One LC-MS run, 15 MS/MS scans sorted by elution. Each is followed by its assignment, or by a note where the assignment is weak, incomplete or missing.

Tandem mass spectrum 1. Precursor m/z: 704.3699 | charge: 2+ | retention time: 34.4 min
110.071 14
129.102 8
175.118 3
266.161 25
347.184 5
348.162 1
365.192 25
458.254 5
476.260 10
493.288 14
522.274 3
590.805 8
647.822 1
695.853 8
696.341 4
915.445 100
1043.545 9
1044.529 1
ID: LNHKPAELSGGER 90%
Monoisotopic mass: 1406.7266 Da
Matched intensity: 93%
Bonds covered: 5 of 12
Protein's organism: Pseudomonas putida
Residues the ladder does not order: P5-E12
Fragment assignments: 915.445 y9, 266.161 int HK, 365.192 b3, 493.288 b4, 110.071 imm. H, 476.260 b4-NH3, 1043.545 y10, 590.805 y11 2+, 695.853 precursor-NH3 2+, 347.184 b3-H2O, 175.118 y1, 522.274 y10 2+, 647.822 y12 2+, 348.162 b3-NH3

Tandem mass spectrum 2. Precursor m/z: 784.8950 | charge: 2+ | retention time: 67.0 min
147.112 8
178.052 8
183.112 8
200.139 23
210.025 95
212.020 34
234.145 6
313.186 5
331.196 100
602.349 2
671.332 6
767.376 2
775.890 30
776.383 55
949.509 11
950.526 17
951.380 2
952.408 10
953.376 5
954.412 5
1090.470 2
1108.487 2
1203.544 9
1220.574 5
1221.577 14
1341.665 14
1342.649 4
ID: QVGGNC(cam)THLGTIPSK 90%
Monoisotopic mass: 1567.7777 Da
Matched intensity: 56%
Bonds covered: 5 of 14
Protein's organism: Pseudomonas putida
Residues the ladder does not order: Q1-V2, G3-L9, G10-I12
Fragment assignments: 331.196 y3, 776.383 precursor-NH3 2+, 775.890 precursor-H2O 2+, 200.139 a2, 1341.665 y13, 1221.577 b12-NH3, 147.112 y1, 234.145 y2, 671.332 y13 2+, 1220.574 b12-H2O, 313.186 y3-H2O, 602.349 y6, 1108.487 b11-NH3

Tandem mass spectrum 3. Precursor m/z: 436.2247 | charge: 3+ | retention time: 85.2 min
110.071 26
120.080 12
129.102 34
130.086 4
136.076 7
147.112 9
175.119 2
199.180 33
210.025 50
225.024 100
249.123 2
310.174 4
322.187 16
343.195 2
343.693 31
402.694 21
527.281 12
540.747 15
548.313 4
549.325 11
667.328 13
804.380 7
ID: LIFEHGYHYK 99%
Monoisotopic mass: 1305.6506 Da
Matched intensity: 45%
Bonds covered: 5 of 9
Protein's organism: Pseudomonas putida
Residues the ladder does not order: F3-E4, G6-H8
Fragment assignments: 129.102 y1-H2O, 199.180 a2, 110.071 imm. H, 402.694 y6 2+, 540.747 y8 2+, 667.328 y5, 120.080 imm. F, 147.112 y1, 804.380 y6, 136.076 imm. Y, 310.174 y2, 130.086 y1-NH3

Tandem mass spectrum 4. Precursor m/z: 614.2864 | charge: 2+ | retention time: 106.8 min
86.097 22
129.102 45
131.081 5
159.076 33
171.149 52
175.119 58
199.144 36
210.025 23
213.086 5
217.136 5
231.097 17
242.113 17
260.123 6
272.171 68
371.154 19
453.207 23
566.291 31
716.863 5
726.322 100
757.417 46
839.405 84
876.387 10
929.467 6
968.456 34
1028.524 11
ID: TGTELC(cam)LYDR 99%
Monoisotopic mass: 1226.5601 Da
Matched intensity: 60%
Bonds covered: 7 of 9
Protein's organism: Pseudomonas putida
Residues the ladder does not order: T1-G2, Y8-D9
Fragment assignments: 726.322 y5, 839.405 y6, 175.119 y1, 968.456 y7, 159.076 b2, 566.291 y4, 453.207 y3, 86.097 imm. L/I, 371.154 b4-H2O, 231.097 int TE, 242.113 b3-H2O, 260.123 b3, 213.086 int TE-H2O, 131.081 a2

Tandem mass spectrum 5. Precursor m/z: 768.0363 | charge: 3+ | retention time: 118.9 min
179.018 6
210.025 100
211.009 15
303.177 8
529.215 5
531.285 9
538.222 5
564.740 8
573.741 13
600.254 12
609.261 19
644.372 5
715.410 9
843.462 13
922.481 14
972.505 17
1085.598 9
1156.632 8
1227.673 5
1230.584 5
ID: EEHADEVHQAAIEQALVEQR 90%
Monoisotopic mass: 2301.0986 Da
Matched intensity: 51%
Bonds covered: 9 of 19
Protein's organism: Pseudomonas putida
Residues the ladder does not order: E1-Q9, V17-E18, Q19-R20
Fragment assignments: 609.261 b11 2+, 972.505 y8, 843.462 y7, 573.741 b10 2+, 600.254 b11-H2O 2+, 715.410 y6, 1085.598 y9, 531.285 y4, 564.740 b10-H2O 2+, 1156.632 y10, 303.177 y2, 1227.673 y11, 644.372 y5, 538.222 b9 2+, 529.215 b9-H2O 2+

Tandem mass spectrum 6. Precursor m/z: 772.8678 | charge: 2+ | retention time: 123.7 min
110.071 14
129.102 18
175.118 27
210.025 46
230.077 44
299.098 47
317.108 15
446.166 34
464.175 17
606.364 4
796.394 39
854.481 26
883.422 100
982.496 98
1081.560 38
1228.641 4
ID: NDSFVVSGTTNTFR 99%
Monoisotopic mass: 1543.7267 Da
Matched intensity: 81%
Bonds covered: 7 of 13
Protein's organism: Pseudomonas putida
Residues the ladder does not order: N1-D2, G8-F13
Fragment assignments: 883.422 y8, 982.496 y9, 299.098 b3-H2O, 230.077 b2, 796.394 y7, 1081.560 y10, 446.166 b4-H2O, 175.118 y1, 464.175 b4, 317.108 b3, 1228.641 y11

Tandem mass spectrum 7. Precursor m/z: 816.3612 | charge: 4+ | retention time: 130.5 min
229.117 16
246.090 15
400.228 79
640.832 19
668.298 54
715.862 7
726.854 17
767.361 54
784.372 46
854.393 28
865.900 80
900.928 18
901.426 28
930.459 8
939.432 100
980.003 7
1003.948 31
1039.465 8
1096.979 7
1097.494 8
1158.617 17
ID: RPPDSDVSSEDAEFYDGDHGLKDLESPER 90%
Monoisotopic mass: 3261.4334 Da
Matched intensity: 71%
Bonds covered: 11 of 28
Protein's organism: Pseudomonas putida
Residues the ladder does not order: R1-D6, S9-E10, G17-D18, H19-R29
Fragment assignments: 939.432 y16 2+, 865.900 y15 2+, 767.361 b7, 668.298 b6, 784.372 y14 2+, 1003.948 y17 2+, 854.393 b8, 640.832 y11 2+, 726.854 y13 2+, 229.117 int DL, 1039.465 y18 2+, 1096.979 y19 2+

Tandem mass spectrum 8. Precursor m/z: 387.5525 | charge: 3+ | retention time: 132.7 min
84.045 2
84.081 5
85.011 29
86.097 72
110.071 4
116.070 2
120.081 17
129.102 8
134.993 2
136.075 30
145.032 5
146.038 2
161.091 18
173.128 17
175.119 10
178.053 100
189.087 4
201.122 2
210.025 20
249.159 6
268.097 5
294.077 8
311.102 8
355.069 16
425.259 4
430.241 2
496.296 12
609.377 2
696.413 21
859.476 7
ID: TSLYSLAHLR 99%
Monoisotopic mass: 1159.6350 Da
Matched intensity: 47%
Bonds covered: 7 of 9
Protein's organism: Pseudomonas putida
Residues the ladder does not order: T1-S2, H8-L9
Fragment assignments: 86.097 imm. L/I, 136.075 imm. Y, 696.413 y6, 161.091 a2, 173.128 int SL-CO, 496.296 y4, 175.119 y1, 859.476 y7, 110.071 imm. H, 425.259 y3, 189.087 b2, 609.377 y5, 201.122 int SL, 430.241 y7 2+

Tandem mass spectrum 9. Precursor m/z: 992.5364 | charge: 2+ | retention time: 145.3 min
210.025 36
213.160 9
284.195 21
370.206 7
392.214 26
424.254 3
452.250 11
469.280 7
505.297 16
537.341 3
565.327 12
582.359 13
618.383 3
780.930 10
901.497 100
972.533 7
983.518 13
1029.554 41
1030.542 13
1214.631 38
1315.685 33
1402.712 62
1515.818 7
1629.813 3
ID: VLAANLSTGQGAPGEILSASK 99%
Monoisotopic mass: 1983.0637 Da
Matched intensity: 86%
Bonds covered: 12 of 20
Protein's organism: Pseudomonas putida
Residues the ladder does not order: V1-L2, A4-N5, G9-Q10, P13-E15, S18-K21
Fragment assignments: 901.497 y9, 1402.712 y15, 1029.554 y11, 1214.631 y13, 1315.685 y14, 392.214 y4, 284.195 b3, 505.297 y5, 582.359 b6, 983.518 precursor-H2O 2+, 565.327 b6-NH3, 452.250 b5-NH3, 213.160 b2, 972.533 y10, 370.206 int LAAN, 1515.818 y16, 469.280 b5, 618.383 y6

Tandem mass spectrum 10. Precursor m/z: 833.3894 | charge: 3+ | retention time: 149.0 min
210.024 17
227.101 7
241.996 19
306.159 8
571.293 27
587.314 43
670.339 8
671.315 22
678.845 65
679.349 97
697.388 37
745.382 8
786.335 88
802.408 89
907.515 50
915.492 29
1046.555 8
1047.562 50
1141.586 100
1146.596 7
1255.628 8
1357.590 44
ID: HGYDVVDPTC(cam)VNPELGGEAALER 90%
Monoisotopic mass: 2497.1544 Da
Matched intensity: 52%
Bonds covered: 7 of 22
Protein's organism: Pseudomonas putida
Residues the ladder does not order: H1-V6, P8-V11, P13-E14, G17-R23
Fragment assignments: 1141.586 y11, 802.408 y8, 786.335 b7, 1357.590 b12, 915.492 y9, 571.293 y11 2+, 671.315 b6, 1255.628 y12, 670.339 y6-H2O, 745.382 y7, 227.101 int PE

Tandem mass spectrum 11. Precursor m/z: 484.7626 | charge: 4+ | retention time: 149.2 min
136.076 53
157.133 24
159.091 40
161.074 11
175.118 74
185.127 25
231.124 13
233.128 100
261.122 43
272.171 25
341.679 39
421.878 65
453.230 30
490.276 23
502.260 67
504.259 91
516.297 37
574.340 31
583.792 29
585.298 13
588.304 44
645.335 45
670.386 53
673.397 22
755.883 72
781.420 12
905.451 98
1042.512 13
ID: IQALPGWKHPYELMPR 60% / LQALPGWKHPYELMPR 25%
These differ only by I and L, which have the same mass.
Fragment assignments for the leading candidate: 233.128 int PY-CO, 905.451 y7, 504.259 y12 3+, 175.118 y1, 755.883 y12 2+, 136.076 imm. Y, 645.335 y5, 261.122 int PY, 159.091 imm. W, 516.297 y4, 453.230 y7 2+, 185.127 int AL, 272.171 y2, 157.133 int AL-CO, 1042.512 y8

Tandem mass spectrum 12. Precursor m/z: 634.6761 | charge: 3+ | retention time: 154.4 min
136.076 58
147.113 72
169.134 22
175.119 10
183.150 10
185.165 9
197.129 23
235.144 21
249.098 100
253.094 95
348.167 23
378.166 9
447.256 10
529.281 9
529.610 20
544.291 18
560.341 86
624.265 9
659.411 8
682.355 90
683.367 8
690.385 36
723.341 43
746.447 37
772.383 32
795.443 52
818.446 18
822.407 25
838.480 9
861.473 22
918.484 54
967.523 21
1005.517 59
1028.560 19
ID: DHGNTVVVIEHNLDVIK 99%
Monoisotopic mass: 1901.0007 Da
Matched intensity: 27%
Bonds covered: 8 of 16
Protein's organism: Pseudomonas putida
Residues the ladder does not order: D1-H2, G3-V6, H11-D14, V15-I16
Fragment assignments: 253.094 b2, 147.113 y1, 723.341 b7, 772.383 b14 2+, 822.407 b8, 967.523 y8, 838.480 y7, 624.265 b6

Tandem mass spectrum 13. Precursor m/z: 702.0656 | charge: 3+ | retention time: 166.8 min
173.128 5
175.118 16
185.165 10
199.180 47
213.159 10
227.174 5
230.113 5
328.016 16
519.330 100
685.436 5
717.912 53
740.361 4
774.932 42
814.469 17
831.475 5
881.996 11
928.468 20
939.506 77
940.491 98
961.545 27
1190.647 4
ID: LIDTLNPANDPGRLNLIVR 90%
Monoisotopic mass: 2103.1800 Da
Matched intensity: 65%
Bonds covered: 7 of 18
Protein's organism: Pseudomonas putida
Residues the ladder does not order: P7-D10, P11-V18
Fragment assignments: 519.330 y9 2+, 939.506 y17 2+, 717.912 y13 2+, 199.180 a2, 774.932 y14 2+, 175.118 y1, 881.996 y16 2+, 185.165 int IV-CO, 213.159 int IV, 227.174 b2, 831.475 y15 2+

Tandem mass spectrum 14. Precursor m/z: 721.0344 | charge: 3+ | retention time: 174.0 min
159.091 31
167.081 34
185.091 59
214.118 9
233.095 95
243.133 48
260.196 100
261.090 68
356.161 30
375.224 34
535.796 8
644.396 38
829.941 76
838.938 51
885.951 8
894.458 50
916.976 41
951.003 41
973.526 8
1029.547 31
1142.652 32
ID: EMLEC(cam)DLKIEQQGLVDLK 90%
Monoisotopic mass: 2160.0806 Da
Matched intensity: 69%
Bonds covered: 7 of 17
Protein's organism: Pseudomonas putida
Residues the ladder does not order: E1-M2, C5-I9, E10-Q12, G13-V15, L17-K18
Fragment assignments: 260.196 y2, 233.095 a2, 829.941 y14 2+, 261.090 b2, 894.458 y15 2+, 243.133 int LE, 951.003 y16 2+, 644.396 y6, 375.224 y3, 1029.547 y9, 356.161 b3-H2O, 885.951 y15-NH3 2+

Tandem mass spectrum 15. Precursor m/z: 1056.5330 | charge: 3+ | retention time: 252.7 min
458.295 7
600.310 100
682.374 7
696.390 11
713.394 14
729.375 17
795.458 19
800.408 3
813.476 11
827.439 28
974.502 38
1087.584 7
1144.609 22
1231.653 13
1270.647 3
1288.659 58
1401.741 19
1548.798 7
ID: LAETGSAVAFC(cam)PTSNLFLGSGLFNLPQAER 90%
Monoisotopic mass: 3166.5757 Da
Matched intensity: 86%
Bonds covered: 12 of 29
Protein's organism: Pseudomonas putida
Residues the ladder does not order: L1-V8, F10-L16, P26-R30
Fragment assignments: 600.310 y5, 1288.659 y12, 974.502 y8, 827.439 y7, 1144.609 y10, 1401.741 y13, 729.375 b8, 713.394 y6, 1231.653 y11, 1548.798 y14, 1087.584 y9, 800.408 b9, 1270.647 y12-H2O

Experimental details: The sample under study is from Pseudomonas putida KT2440. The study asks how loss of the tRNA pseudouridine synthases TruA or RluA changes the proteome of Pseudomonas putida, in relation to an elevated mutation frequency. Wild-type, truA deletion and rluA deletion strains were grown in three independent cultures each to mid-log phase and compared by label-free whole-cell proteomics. The sample: strain: PaW85 (KT2440 isogenic); material: whole cells; genotype: rluA deletion; medium: M9 glucose + casamino acids; time: mid-log phase. The enzyme used for digestion was trypsin. Acquired on LTQ Orbitrap XL.